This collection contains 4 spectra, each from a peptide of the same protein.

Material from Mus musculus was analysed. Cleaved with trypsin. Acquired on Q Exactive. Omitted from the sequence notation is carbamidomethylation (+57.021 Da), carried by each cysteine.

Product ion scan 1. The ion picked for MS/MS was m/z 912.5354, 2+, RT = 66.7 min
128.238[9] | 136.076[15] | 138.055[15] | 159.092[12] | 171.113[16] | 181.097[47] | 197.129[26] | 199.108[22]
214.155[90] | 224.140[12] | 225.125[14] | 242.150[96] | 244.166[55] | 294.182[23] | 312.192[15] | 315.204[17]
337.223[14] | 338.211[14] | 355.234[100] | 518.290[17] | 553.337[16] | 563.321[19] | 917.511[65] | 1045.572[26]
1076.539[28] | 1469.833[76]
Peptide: QLLPTLLQGPSIFTAPK
Assignment confidence: near certain, 99%
Explained peaks: [(244.166, "y2 +PK"), (315.204, "y3 +A"), (563.321, "y5 +FT"), (917.511, "y9"), (1045.572, "y10 +Q"), (1469.833, "y14"), (242.150, "b2 +QL"), (355.234, "b3 +L"), (553.337, "b5 +PT"), (224.140, "b2-H2O"), (225.125, "b2-NH3"), (337.223, "b3-H2O"), (338.211, "b3-NH3"), (214.155, "a2"), (171.113, "int(PT-CO)"), (181.097, "int(PT-H2O)"), (199.108, "int(PT)"), (294.182, "int(LPT-H2O)"), (312.192, "int(LPT)")]

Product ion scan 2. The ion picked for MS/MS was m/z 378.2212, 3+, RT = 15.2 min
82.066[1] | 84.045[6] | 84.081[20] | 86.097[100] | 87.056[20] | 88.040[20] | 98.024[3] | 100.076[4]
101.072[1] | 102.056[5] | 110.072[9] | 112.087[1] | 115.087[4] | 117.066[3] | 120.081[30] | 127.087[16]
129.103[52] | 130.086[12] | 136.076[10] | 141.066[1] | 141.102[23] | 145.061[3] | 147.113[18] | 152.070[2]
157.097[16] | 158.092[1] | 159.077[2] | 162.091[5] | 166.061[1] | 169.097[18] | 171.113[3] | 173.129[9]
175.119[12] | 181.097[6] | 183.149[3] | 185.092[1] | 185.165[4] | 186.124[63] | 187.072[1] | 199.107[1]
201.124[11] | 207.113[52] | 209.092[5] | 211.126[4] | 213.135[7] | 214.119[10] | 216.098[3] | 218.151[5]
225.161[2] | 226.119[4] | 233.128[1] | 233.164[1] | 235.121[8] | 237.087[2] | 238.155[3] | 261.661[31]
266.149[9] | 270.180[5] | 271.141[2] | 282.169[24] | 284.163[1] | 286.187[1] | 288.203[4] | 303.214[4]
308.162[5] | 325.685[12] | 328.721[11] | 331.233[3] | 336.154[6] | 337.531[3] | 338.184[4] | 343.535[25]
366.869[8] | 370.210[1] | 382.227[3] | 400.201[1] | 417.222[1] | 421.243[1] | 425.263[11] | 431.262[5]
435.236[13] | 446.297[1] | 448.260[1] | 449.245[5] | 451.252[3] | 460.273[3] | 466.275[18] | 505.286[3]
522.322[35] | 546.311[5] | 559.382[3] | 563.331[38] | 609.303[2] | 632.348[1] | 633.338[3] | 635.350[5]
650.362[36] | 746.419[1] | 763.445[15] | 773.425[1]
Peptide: NVGVISPYRK
Assignment confidence: near certain, 99%
Explained peaks: [(147.113, "y1 +K"), (303.214, "y2 +R"), (466.275, "y3 +Y"), (563.331, "y4 +P"), (282.169, "y4++"), (650.362, "y5 +S"), (325.685, "y5++"), (763.445, "y6 +I"), (382.227, "y6++"), (460.273, "y8++ +GV"), (214.119, "b2 +NV"), (271.141, "b3 +G"), (370.210, "b4 +V"), (129.103, "y1-H2O"), (130.086, "y1-NH3"), (286.187, "y2-NH3"), (632.348, "y5-H2O"), (633.338, "y5-NH3"), (746.419, "y6-NH3"), (87.056, "a1"), (186.124, "a2"), (157.097, "int(VG)"), (173.129, "int(IS-CO)"), (185.092, "int(SP)"), (201.124, "int(IS)"), (270.180, "int(GVI)"), (417.222, "int(PYR)"), (84.081, "imm. K-NH3"), (86.097, "imm. L/I"), (112.087, "imm. R-NH3"), (136.076, "imm. Y")]

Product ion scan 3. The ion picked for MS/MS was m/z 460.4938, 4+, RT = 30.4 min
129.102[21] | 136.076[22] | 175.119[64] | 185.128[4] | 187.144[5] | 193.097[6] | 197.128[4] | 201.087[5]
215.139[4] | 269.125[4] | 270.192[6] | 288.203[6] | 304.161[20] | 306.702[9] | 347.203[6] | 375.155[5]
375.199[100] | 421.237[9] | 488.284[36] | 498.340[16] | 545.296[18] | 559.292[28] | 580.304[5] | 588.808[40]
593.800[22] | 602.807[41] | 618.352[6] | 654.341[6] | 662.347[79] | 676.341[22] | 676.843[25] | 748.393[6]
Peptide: LRETGQRFESFLAER
Assignment confidence: near certain, 99%
Explained peaks: [(175.119, "y1 +R"), (304.161, "y2 +E"), (375.199, "y3 +A"), (488.284, "y4 +L"), (270.192, "b2 +LR"), (421.237, "b7++"), (559.292, "b9++ +FE"), (602.807, "b10++ +S"), (676.341, "b11++ +F"), (593.800, "b10-H2O++"), (185.128, "int(LA)"), (201.087, "int(AE)"), (676.843, "b11++ M+1")]

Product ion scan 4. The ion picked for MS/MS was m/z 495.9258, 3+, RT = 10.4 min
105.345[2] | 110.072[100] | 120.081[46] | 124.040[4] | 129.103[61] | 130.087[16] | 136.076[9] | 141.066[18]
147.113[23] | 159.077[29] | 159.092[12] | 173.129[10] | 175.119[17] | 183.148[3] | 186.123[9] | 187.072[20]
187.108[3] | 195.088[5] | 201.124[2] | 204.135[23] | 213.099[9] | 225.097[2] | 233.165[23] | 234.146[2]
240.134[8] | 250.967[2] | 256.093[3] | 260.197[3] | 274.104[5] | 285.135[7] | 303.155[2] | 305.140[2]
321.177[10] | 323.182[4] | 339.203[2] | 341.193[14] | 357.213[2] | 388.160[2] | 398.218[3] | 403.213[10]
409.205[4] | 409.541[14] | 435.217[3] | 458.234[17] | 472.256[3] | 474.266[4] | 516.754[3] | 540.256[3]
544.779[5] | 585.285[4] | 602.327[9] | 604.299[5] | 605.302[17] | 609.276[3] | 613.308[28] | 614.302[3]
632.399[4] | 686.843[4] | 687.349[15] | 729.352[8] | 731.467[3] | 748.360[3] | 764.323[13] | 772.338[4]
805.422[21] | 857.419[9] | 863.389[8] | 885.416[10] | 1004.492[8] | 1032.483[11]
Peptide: IFHDRAEYLHGK
Assignment confidence: near certain, 99%
Explained peaks: [(147.113, "y1 +K"), (204.135, "y2 +G"), (341.193, "y3 +H"), (544.779, "y9++"), (613.308, "y10++ +H"), (409.205, "y10+++"), (686.843, "y11++ +F"), (458.234, "y11+++"), (398.218, "b3 +IFH"), (435.217, "b7++"), (1032.483, "b8 +Y"), (516.754, "b8++"), (129.103, "y1-H2O"), (130.087, "y1-NH3"), (186.123, "y2-H2O"), (187.108, "y2-NH3"), (323.182, "y3-H2O"), (729.352, "y6-NH3"), (604.299, "y10-H2O++"), (233.165, "a2"), (1004.492, "a8"), (195.088, "int(HG)"), (285.135, "int(FH)"), (110.072, "imm. H"), (120.081, "imm. F"), (136.076, "imm. Y")]

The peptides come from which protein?
Putative helicase MOV-10 (Mov10, P23249).

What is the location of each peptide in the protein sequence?
LRETGQRFESFLAER (10-24), IFHDRAEYLHGK (110-121), QLLPTLLQGPSIFTAPK (303-319), NVGVISPYRK (827-836).

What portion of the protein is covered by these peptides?
The covered part amounts to 54 of 1004 residues (5%).